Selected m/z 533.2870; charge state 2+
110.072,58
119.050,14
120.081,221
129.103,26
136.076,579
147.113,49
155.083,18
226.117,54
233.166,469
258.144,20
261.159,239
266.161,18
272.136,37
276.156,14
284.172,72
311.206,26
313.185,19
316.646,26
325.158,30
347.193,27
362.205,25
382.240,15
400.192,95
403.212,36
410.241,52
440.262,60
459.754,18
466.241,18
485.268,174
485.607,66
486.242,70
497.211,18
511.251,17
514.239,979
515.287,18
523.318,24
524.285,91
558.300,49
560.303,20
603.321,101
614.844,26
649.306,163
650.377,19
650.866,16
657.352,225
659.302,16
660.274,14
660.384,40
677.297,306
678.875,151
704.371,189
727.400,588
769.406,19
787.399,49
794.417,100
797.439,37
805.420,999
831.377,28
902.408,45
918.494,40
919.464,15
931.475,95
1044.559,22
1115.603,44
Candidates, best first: {"FLTTYGVHK": "highly likely, 90%"}
Modifications: none | Formula: C51H76N12O13 | Explained intensity: 47% | Bonds covered: 7 of 8 | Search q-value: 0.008 | Measured neutral mass: 1064.559 Da
Fragment matches:
y7: 805.420
immonium Y: 136.076
a2: 233.166
b2: 261.159
immonium F: 120.081
y6: 704.371
y5: 603.321
parent-H2O^2: 524.285
y2: 284.172
y4: 440.262
immonium H: 110.072
y7-H2O: 787.399
y1: 147.113
y8: 918.494
y7^2: 403.212
y1-H2O: 129.103
b3: 362.205
y2-H2O: 266.161
y8^2: 459.754
b8: 919.464

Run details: The sample under study is from Cannabis sativa. Experimental condition: material: hypocotyl; treatment: control. Digestion was done with trypsin. The mass spectrometer used was TripleTOF 6600, with CID as the fragmentation method.